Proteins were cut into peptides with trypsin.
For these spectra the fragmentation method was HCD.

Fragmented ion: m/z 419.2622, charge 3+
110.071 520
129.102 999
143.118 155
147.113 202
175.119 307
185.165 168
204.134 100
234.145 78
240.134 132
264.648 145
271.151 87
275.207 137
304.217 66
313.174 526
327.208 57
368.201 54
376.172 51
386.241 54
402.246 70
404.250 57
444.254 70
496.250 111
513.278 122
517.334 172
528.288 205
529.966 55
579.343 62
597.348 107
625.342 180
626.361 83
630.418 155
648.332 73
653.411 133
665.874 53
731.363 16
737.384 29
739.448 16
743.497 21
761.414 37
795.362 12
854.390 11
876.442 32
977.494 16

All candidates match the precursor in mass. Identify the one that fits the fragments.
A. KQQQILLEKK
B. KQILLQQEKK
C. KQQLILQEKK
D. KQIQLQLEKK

A; KQQQILLEKK.

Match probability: 99%
Peak identities:
y_1-H2O 129.102
y_1 147.113
b_2-NH3 240.134
y_2 275.207
y_3-H2O 386.241
y_3 404.250
b_4-NH3 496.250
b_4 513.278
y_4 517.334
b_5 626.361
y_5 630.418
b_6 739.448
y_6 743.497